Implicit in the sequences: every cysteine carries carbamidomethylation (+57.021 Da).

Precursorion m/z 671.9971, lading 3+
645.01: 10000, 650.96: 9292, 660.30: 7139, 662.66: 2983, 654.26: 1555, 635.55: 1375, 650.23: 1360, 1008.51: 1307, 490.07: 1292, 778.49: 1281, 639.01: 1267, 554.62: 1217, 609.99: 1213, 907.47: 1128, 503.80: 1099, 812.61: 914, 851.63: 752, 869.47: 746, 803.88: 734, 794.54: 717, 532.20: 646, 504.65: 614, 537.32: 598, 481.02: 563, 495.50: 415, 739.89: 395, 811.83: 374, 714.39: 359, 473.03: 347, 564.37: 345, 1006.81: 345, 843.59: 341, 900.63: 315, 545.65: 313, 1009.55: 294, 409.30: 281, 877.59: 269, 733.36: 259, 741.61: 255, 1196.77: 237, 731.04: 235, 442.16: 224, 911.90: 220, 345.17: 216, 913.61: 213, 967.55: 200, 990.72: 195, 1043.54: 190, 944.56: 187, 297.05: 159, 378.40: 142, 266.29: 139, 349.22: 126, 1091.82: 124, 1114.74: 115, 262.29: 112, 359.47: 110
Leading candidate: ELNREVAGHTEQLQM(ox)SR
Match probability: 99%
Next best: none found
Modifications: oxidation on M15 | Molecular formula: C81H136N28O30S | Theoretical neutral mass: 2012.9698 Da | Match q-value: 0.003 | Protein: Keratin, type I cytoskeletal 19 (KRT19, P08727) | Position in protein: 277-293 | Termini: one end was not made by the enzyme
Ions assigned: {"y3 +M(ox)SR": 409.30, "y4 +Q": 537.32, "y5 +L": 650.23, "y6 +Q": 778.49, "y7 +E": 907.47, "y8 +T": 1008.51, "b7": 812.61, "b8 +G": 869.47, "b9++ +H": 503.80, "b10++ +T": 554.62, "y9-H2O++": 564.37, "b11-H2O++": 609.99, "y8 iso1": 1009.55}

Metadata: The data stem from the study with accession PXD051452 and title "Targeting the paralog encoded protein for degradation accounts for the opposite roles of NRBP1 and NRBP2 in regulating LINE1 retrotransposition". The sample derives from Homo sapiens. Experimental condition: strain: MCF-7; material: cells; extract: immunoprecipitate, in-gel trypsin digest. Enzymatic digestion was performed using trypsin. Fragment m/z values are accurate only to about 0.5.